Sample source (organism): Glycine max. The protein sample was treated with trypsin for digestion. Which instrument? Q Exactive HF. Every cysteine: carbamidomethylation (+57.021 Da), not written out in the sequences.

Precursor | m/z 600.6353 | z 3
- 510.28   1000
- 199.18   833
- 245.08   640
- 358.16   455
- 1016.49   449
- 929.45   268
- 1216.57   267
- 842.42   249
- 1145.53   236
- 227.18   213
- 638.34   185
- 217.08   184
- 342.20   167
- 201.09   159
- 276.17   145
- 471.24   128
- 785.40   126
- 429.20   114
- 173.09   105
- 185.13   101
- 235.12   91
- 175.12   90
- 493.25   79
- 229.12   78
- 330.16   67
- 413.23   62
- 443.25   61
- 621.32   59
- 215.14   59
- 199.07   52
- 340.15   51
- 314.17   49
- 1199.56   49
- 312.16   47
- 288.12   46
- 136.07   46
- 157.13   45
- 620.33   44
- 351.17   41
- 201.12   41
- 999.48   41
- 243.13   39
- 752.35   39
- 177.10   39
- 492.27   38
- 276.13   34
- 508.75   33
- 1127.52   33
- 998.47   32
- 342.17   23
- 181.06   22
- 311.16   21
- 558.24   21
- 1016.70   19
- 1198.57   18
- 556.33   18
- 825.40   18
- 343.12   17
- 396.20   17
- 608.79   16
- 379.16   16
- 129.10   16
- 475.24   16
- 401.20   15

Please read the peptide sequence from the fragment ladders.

Taking the precursor at m/z 600.6353 with its charge of 3+, we get a neutral mass of 1798.884 Da.

y-ion series, C-terminus onward, starting at 19.018 (water plus a proton):
y1 175.12: +156.10 = R
y2 276.17: +101.05 = T
y3 413.23: +137.06 = H
y4 510.28: +97.05 = P
y5 638.34: +128.06 = Q
y6 785.40: +147.06 = F
y7 842.42: +57.02 = G
y8 929.45: +87.03 = S
y9 1016.49: +87.04 = S
y10 1145.53: +129.04 = E
y11 1216.57: +71.04 = A
Subtracting the last y ion from MH+: 583.32 = a gap that this step does not resolve

In the b series, reading runs from the N-terminus and begins at a proton (1.007):
b2 227.18: +226.17 = maybe L/I + L/I
b3 342.20: +115.02 = D
b4 471.24: +129.04 = E

Between the cleavages of b 471.24 and y 1216.57, by the precursor mass: 113.09 = L/I

Partial sequence: [226.17]DELAESSGFQPHTR. Each L may be isoleucine.

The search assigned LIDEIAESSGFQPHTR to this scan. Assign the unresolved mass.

226.17 Da is LI, whose residues add up to 226.168.
The peptide's calculated mass is 1798.885 Da.

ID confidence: 99%
Annotated peaks: 175.12 is y1, 276.17 is y2, 413.23 is y3, 510.28 is y4, 638.34 is y5, 785.40 is y6, 842.42 is y7, 929.45 is y8, 1016.49 is y9, 508.75 is y9(2+), 1145.53 is y10, 1216.57 is y11, 608.79 is y11(2+), 227.18 is b2, 342.20 is b3, 471.24 is b4, 396.20 is y3-NH3, 492.27 is y4-H2O, 493.25 is y4-NH3, 620.33 is y5-H2O, 621.32 is y5-NH3, 311.16 is y5-NH3(2+), 825.40 is y7-NH3, 998.47 is y9-H2O, 1127.52 is y10-H2O, 1198.57 is y11-H2O, 199.18 is a2, 443.25 is a4, 157.13 is internal-IA-CO, 173.09 is internal-AE-CO, 185.13 is internal-IA, 199.07 is internal-ES-H2O, 201.09 is internal-AE, 201.12 is internal-ID-CO, 215.14 is internal-EI-CO, 217.08 is internal-ES, 229.12 is internal-ID, 235.12 is internal-PH, 243.13 is internal-EI, 245.08 is internal-DE, 276.13 is internal-FQ, 288.12 is internal-AES, 314.17 is internal-EIA, 340.15 is internal-IDE-H2O, 358.16 is internal-IDE, 379.16 is internal-SSGF, 401.20 is internal-IAES, 429.20 is internal-DEIA